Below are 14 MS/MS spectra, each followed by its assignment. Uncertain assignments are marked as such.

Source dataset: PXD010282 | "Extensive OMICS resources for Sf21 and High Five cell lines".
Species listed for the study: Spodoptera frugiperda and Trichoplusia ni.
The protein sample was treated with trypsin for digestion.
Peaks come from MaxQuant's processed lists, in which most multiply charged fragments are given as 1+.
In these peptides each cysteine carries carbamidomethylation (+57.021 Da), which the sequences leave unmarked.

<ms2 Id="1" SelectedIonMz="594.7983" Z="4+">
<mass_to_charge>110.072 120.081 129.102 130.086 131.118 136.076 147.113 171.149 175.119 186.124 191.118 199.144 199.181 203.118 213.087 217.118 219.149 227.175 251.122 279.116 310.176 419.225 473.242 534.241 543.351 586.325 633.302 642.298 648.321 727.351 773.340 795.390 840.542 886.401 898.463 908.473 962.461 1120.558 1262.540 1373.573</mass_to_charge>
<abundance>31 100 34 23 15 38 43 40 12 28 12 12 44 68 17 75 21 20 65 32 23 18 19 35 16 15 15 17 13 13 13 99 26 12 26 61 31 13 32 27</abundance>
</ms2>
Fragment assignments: 147.113 is y1+ +K; 310.176 is y2+ +Y; 473.242 is y3+ +Y; 586.325 is y4+ +L; 795.390 is b7+; 908.473 is b8+ +L; 1120.558 is b10+ +PD; 129.102 is y1-H2O+; 130.086 is y1-NH3+; 110.072 is H immonium; 120.081 is F immonium; 136.076 is Y immonium
Peptide matches:
  FHRPAADLPDQNNSNLLYYK [0.90]

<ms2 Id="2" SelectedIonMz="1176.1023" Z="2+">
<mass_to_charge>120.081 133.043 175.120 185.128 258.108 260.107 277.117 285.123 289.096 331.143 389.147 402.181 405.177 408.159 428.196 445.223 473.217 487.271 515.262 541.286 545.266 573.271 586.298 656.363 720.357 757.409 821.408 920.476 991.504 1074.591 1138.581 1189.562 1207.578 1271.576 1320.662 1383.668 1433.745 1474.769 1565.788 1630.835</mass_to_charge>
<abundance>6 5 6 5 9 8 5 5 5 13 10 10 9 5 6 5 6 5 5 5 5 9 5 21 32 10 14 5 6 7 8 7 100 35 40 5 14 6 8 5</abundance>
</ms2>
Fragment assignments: 720.357 is y6+; 821.408 is y7+ +T; 920.476 is y8+ +V; 991.504 is y9+ +A; 1138.581 is y10+ +F; 185.128 is b2+ +LA; 402.181 is b4+ +CG; 515.262 is b5+ +L; 586.298 is b6+ +A; 656.363 is y6-CH4SO+; 757.409 is y7-CH4SO+; 1433.745 is y13-H2O+; 1474.769 is y14-CH4SO+; 487.271 is a5+; 289.096 is int. ACG; 331.143 is int. CGL; 120.081 is F immonium; 133.043 is C(cam) immonium
Peptide matches:
  LACGLAAGVSEAIFAVTPM[Oxidation]ETVK [0.90]

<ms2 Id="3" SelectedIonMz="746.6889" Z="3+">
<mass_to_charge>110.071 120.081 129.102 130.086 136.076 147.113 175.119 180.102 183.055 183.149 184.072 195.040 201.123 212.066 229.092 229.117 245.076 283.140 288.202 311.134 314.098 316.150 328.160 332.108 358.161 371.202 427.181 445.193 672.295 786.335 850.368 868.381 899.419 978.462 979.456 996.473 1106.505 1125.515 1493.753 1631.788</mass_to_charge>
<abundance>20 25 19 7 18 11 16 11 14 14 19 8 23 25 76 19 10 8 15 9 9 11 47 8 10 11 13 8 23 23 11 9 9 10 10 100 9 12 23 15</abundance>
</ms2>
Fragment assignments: 147.113 is y1+ +K; 371.202 is y3+ +SH; 672.295 is y6+ +GED; 786.335 is y7+ +N; 899.419 is y8+ +L; 996.473 is y9+ +P; 1125.515 is y10+ +E; 229.092 is b2+ +NN; 328.160 is b3+ +V; 129.102 is y1-H2O+; 130.086 is y1-NH3+; 978.462 is y9-H2O+; 212.066 is b2-NH3+; 311.134 is b3-NH3+; 201.123 is int. SL; 229.117 is int. LD; 245.076 is int. DE; 314.098 is int. DES-H2O; 316.150 is int. SLD; 332.108 is int. DES; 358.161 is int. LDE; 445.193 is int. LDES; 110.071 is H immonium
Peptide matches:
  NNVLDESLDLEPLNGEDSHK [0.90]

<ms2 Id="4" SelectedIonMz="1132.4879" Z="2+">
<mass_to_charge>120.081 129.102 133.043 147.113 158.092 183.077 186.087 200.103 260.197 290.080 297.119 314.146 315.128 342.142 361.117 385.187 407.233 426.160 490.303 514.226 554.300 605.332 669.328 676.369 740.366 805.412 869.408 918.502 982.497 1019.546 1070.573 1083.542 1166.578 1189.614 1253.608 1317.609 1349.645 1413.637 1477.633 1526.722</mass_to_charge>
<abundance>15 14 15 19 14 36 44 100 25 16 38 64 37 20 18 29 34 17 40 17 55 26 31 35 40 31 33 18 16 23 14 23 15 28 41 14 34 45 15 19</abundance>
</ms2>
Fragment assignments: 147.113 is y1+ +K; 260.197 is y2+ +L; 407.233 is y3+ +M[Oxidation]; 554.300 is y4+ +F; 669.328 is y5+ +D; 740.366 is y6+ +A; 869.408 is y7+ +E; 982.497 is y8+ +L; 1083.542 is y9+ +T; 1317.609 is y11+ +SM[Oxidation]; 1477.633 is y12+ +C; 200.103 is b2+ +AQ; 314.146 is b3+ +N; 385.187 is b4+ +A; 514.226 is b5+ +E; 129.102 is y1-H2O+; 490.303 is y4-CH4SO+; 605.332 is y5-CH4SO+; 676.369 is y6-CH4SO+; 805.412 is y7-CH4SO+; 1019.546 is y9-CH4SO+; 1166.578 is y10-CH4SO+; 1253.608 is y11-CH4SO+; 1413.637 is y12-CH4SO+; 1526.722 is y13-CH4SO+; 183.077 is b2-NH3+; 297.119 is b3-NH3+; 158.092 is int. NA-CO; 186.087 is int. NA; 290.080 is int. EC; 315.128 is int. NAE; 361.117 is int. AEC; 120.081 is F immonium; 133.043 is C(cam) immonium
Peptide matches:
  AQNAECLCSM[Oxidation]TLEADFM[Oxidation]LK [0.99]

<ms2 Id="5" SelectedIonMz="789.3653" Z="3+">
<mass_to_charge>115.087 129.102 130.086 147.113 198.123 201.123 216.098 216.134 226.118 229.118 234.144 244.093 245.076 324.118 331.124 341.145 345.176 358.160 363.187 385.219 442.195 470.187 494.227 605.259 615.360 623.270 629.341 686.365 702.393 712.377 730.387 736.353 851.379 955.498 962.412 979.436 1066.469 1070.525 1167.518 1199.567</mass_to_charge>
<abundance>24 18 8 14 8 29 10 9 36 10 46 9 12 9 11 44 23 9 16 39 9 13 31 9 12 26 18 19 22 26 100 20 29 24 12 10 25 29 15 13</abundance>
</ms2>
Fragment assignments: 147.113 is y1+ +K; 234.144 is y2+ +S; 363.187 is y3+ +E; 494.227 is y4+ +M; 623.270 is y5+ +E; 736.353 is y6+ +I; 851.379 is y7+ +D; 979.436 is y8+ +Q; 1066.469 is y9+ +S; 1167.518 is y10+ +T; 229.118 is b2+ +DI; 385.219 is b3+ +R; 629.341 is b5+ +PF; 730.387 is b6+ +T; 955.498 is b8+ +PQ; 1070.525 is b9+ +D; 1199.567 is b10+ +E; 129.102 is y1-H2O+; 130.086 is y1-NH3+; 216.134 is y2-H2O+; 345.176 is y3-H2O+; 605.259 is y5-H2O+; 962.412 is y8-NH3+; 712.377 is b6-H2O+; 201.123 is a2+; 702.393 is a6+; 198.123 is int. PQ-CO; 216.098 is int. SQ; 226.118 is int. PQ; 244.093 is int. QD; 245.076 is int. DE; 331.124 is int. SQD; 341.145 is int. PQD; 358.160 is int. DIE; 442.195 is int. TPQD; 470.187 is int. PQDE
Peptide matches:
  DIRPFTPQDETSQDIEMESK [0.99]

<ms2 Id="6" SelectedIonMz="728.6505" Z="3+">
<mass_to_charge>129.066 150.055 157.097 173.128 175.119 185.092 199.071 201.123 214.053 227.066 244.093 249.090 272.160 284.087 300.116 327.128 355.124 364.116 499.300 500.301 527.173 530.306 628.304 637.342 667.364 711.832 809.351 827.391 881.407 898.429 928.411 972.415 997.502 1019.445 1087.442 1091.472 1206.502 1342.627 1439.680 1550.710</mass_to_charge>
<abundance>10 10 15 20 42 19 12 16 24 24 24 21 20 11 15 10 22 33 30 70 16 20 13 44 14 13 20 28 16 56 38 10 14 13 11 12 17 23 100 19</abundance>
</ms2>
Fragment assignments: 175.119 is y1+ +R; 530.306 is y4+ +NLQ; 667.364 is y5+ +H; 827.391 is y6+ +C; 898.429 is y7+ +A; 997.502 is y8+ +V; 628.304 is y11++ +GNS; 1342.627 is y12+ +S; 1439.680 is y13+ +P; 881.407 is y7-NH3+; 711.832 is y13-NH3++; 1550.710 is y14-H2O+; 1019.445 is y19-NH3++; 227.066 is b2-H2O+; 355.124 is b3-H2O+; 527.173 is b5-H2O+; 129.066 is int. GA; 157.097 is int. PS-CO; 185.092 is int. PS; 244.093 is int. DQ
Peptide matches:
  EDQDGAEPSGNSVACHNLQR [0.90]

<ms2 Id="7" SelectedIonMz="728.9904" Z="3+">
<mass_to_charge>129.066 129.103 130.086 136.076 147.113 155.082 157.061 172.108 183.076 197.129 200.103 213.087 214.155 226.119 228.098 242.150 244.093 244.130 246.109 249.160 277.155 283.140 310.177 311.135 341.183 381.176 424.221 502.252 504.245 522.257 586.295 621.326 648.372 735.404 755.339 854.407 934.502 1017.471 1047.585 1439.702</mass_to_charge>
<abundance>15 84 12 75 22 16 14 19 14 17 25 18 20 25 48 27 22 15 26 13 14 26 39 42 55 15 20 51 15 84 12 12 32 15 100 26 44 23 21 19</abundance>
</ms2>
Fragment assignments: 310.177 is y2+ +KY; 522.257 is y4+ +PD; 621.326 is y5+ +V; 504.245 is y4-H2O+; 283.140 is b3-H2O+; 244.093 is int. DGA; 341.183 is int. PDK; 136.076 is Y immonium
Peptide matches:
  GDKYDEQDGAELQDVPDKY [0.60]

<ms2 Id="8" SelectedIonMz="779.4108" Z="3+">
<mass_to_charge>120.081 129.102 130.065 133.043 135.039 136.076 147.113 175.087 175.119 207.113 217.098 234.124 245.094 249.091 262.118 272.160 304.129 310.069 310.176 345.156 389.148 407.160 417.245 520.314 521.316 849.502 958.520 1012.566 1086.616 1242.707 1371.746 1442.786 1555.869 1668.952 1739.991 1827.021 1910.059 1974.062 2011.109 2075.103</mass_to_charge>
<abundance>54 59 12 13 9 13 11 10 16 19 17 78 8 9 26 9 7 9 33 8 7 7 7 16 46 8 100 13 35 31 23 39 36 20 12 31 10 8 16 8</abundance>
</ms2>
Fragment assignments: 175.119 is y1+ +R; 417.245 is y3+ +LE; 958.520 is y8+; 1086.616 is y9+ +K; 1242.707 is y11+ +GV; 1371.746 is y12+ +E; 1442.786 is y13+ +A; 1555.869 is y14+ +L; 1668.952 is y15+ +I; 1739.991 is y16+ +A; 1827.021 is y17+ +S; 1974.062 is y18+ +M[Oxidation]; 2075.103 is y19+ +T; 262.118 is b2+ +NF; 1910.059 is y18-CH4SO+; 2011.109 is y19-CH4SO+; 245.094 is b2-NH3+; 345.156 is b3-H2O+; 234.124 is a2+; 249.091 is int. TM[Oxidation]; 272.160 is int. SAI; 407.160 is int. TM[Oxidation]SA; 120.081 is F immonium
Peptide matches:
  NFTM[Oxidation]SAILAEGVKPTLTELER [0.99]

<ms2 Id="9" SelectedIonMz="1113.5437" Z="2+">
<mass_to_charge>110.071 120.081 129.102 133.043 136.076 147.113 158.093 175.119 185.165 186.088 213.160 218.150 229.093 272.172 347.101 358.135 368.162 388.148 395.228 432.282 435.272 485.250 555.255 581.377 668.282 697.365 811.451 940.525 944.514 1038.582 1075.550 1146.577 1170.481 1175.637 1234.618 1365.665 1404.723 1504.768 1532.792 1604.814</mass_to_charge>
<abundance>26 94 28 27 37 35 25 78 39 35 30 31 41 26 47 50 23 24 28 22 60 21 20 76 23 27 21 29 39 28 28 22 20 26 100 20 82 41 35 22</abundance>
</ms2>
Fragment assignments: 147.113 is y1+ +K; 218.150 is y2+ +A; 432.282 is y4+ +TL; 213.160 is b2+ +VI; 129.102 is y1-H2O+; 1365.665 is y12-CH4SO+; 185.165 is a2+; 120.081 is F immonium; 133.043 is C(cam) immonium
Peptide matches:
  VINNELNSCFLDM[Oxidation]VETLAK [0.60]

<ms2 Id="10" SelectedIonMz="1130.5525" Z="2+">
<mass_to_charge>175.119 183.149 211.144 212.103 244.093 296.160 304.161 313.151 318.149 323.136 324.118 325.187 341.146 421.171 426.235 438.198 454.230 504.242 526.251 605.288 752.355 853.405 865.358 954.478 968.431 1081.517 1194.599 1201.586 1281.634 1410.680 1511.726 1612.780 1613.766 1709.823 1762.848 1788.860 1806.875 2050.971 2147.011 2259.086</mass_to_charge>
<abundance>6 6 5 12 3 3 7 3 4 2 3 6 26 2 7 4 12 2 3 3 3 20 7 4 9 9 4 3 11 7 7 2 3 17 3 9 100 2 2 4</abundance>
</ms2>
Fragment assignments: 175.119 is y1+ +R; 304.161 is y2+ +E; 504.242 is y4+ +AE; 605.288 is y5+ +T; 752.355 is y6+ +F; 853.405 is y7+ +T; 968.431 is y8+ +D; 1081.517 is y9+ +L; 1194.599 is y10+ +L; 1281.634 is y11+ +S; 1410.680 is y12+ +E; 1511.726 is y13+ +T; 1612.780 is y14+ +T; 1709.823 is y15+ +P; 1806.875 is y16+ +P; 2147.011 is y19+ +PNE; 211.144 is b2+ +IP; 325.187 is b3+ +N; 454.230 is b4+ +E; 1788.860 is y16-H2O+; 183.149 is a2+; 426.235 is a4+; 212.103 is int. PN; 244.093 is int. NE; 296.160 is int. PPT; 323.136 is int. PNE-H2O; 341.146 is int. PNE; 438.198 is int. PNEP; 526.251 is int. PPTTE
Peptide matches:
  IPNEPPTTESLLDTFTAEER [0.99]

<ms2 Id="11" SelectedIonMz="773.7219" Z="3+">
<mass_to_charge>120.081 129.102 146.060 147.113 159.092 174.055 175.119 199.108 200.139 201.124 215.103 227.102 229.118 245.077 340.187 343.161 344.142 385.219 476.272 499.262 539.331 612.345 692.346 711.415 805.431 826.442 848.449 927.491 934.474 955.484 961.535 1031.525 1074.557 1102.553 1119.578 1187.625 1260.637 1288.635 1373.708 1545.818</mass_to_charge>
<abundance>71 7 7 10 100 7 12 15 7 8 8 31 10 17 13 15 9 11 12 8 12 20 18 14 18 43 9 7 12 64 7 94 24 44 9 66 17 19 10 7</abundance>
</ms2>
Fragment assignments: 147.113 is y1+ +K; 476.272 is y4+ +SIE; 692.346 is y6+ +SE; 805.431 is y7+ +I; 934.474 is y8+ +E; 1031.525 is y9+ +P; 385.219 is b3+ +RLD; 499.262 is b4+ +N; 612.345 is b5+ +I; 711.415 is b6+ +V; 826.442 is b7+ +D; 955.484 is b8+ +E; 1102.553 is b9+ +F; 1288.635 is b10+ +W; 129.102 is y1-H2O+; 927.491 is a8+; 1074.557 is a9+; 1260.637 is a10+; 199.108 is int. PE-CO; 201.124 is int. IS; 215.103 is int. VD; 227.102 is int. PE; 229.118 is int. LD; 245.077 is int. DE; 340.187 is int. PEI; 343.161 is int. LDN; 344.142 is int. VDE; 120.081 is F immonium; 159.092 is W immonium
Peptide matches:
  RLDNIVDEFWPEISESIEK [0.99]

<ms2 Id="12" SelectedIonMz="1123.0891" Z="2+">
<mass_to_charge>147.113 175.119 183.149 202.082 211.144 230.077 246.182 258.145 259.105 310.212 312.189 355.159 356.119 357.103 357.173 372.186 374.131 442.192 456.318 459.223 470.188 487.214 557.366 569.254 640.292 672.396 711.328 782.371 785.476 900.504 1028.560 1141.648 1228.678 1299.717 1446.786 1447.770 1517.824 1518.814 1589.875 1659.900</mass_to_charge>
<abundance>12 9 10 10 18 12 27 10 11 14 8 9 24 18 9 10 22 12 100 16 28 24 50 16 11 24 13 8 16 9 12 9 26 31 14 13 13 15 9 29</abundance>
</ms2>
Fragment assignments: 147.113 is y1+ +K; 246.182 is y2+ +V; 456.318 is y4+ +PI; 557.366 is y5+ +T; 672.396 is y6+ +D; 785.476 is y7+ +I; 900.504 is y8+ +D; 1028.560 is y9+ +Q; 1141.648 is y10+ +L; 1228.678 is y11+ +S; 1299.717 is y12+ +A; 1446.786 is y13+ +F; 1517.824 is y14+ +A; 1659.900 is y16+ +AA; 230.077 is b2+ +DN; 374.131 is b4+ +SG; 487.214 is b5+ +L; 356.119 is b4-H2O+; 357.103 is b4-NH3+; 470.188 is b5-NH3+; 569.254 is b6-NH3+; 640.292 is b7-NH3+; 711.328 is b8-NH3+; 782.371 is b9-NH3+; 202.082 is a2+; 459.223 is a5+; 183.149 is int. PI-CO; 211.144 is int. PI; 258.145 is int. SGL; 259.105 is int. NSG; 310.212 is int. PIV; 312.189 is int. TPI; 372.186 is int. NSGL
Peptide matches:
  DNSGLVAAAFASLQDIDTPIVK [0.95]

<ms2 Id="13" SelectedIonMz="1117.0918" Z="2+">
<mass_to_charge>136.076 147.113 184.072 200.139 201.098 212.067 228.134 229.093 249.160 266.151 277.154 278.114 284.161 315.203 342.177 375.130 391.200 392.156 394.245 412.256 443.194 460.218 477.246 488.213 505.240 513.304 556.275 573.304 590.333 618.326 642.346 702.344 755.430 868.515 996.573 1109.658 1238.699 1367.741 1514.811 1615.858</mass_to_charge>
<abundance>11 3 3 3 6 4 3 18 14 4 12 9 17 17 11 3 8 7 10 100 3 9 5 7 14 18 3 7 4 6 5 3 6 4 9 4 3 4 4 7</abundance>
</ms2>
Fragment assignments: 147.113 is y1+ +K; 315.203 is y3+ +PA; 412.256 is y4+ +P; 513.304 is y5+ +T; 642.346 is y6+ +E; 755.430 is y7+ +L; 868.515 is y8+ +L; 996.573 is y10+ +GA; 1109.658 is y11+ +L; 1238.699 is y12+ +E; 1367.741 is y13+ +E; 1514.811 is y14+ +F; 1615.858 is y15+ +T; 277.154 is b2+ +LY; 391.200 is b3+ +N; 505.240 is b4+ +N; 618.326 is b5+ +I; 200.139 is y2-H2O+; 394.245 is y4-H2O+; 488.213 is b4-NH3+; 702.344 is b6-NH3+; 249.160 is a2+; 477.246 is a4+; 590.333 is a5+; 201.098 is int. NN-CO; 228.134 is int. NI; 229.093 is int. NN; 266.151 is int. PPA; 278.114 is int. YN; 342.177 is int. NNI; 392.156 is int. YNN; 136.076 is Y immonium
Peptide matches:
  LYNNITFEELGALLETPPAK [0.99]

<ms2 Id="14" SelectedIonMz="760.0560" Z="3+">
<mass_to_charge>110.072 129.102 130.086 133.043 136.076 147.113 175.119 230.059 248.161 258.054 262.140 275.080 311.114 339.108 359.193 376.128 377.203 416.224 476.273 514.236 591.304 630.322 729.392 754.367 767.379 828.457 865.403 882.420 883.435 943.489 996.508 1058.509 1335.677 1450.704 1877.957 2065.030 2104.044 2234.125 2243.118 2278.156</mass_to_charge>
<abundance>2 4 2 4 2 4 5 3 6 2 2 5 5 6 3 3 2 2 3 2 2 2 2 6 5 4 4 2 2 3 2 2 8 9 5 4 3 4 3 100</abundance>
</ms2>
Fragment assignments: 175.119 is y1+ +R; 630.322 is y5+; 729.392 is y6+ +V; 828.457 is y7+ +V; 943.489 is y8+ +D; 1058.509 is y9+ +D; 2065.030 is y19+; 514.236 is b5+; 1335.677 is b13+; 1450.704 is b14+ +D; 1877.957 is b18+; 2104.044 is b20+ +PE; 2278.156 is p+
Peptide matches:
  GRGENPRPGTVVDDVVTQPER [0.99]